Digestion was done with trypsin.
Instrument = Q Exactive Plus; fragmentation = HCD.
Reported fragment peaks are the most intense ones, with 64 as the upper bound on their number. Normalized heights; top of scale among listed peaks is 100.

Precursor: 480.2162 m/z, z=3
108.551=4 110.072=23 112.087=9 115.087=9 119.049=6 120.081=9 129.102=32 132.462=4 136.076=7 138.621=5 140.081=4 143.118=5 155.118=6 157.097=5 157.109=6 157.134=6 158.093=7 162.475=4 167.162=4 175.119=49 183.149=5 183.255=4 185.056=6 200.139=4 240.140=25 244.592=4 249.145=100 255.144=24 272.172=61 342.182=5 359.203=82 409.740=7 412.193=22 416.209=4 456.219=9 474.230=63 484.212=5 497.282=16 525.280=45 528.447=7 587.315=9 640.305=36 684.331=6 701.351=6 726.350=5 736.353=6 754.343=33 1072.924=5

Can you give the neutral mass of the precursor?
From (m/z − 1.00728) × 3 we get 1437.627 Da.

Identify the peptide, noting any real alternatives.
RGES[Phospho]LDNLDSPR
Assignment confidence: very high

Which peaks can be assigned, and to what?
R-NH3 immonium = 112.087; y1-H2O = 157.109; y1-NH3 = 158.093; y1 = 175.119; y2-NH3 = 255.144; y2 = 272.172; y3 = 359.203; b4-H3PO4 = 412.193; y4-H2O = 456.219; y4 = 474.230; b5-H3PO4 = 525.280; y5 = 587.315; b6-H3PO4 = 640.305; y6-NH3 = 684.331; y6 = 701.351; b7-H3PO4 = 754.343

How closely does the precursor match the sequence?
With a calculated m/z of 480.2156, the error comes to +1.3 ppm.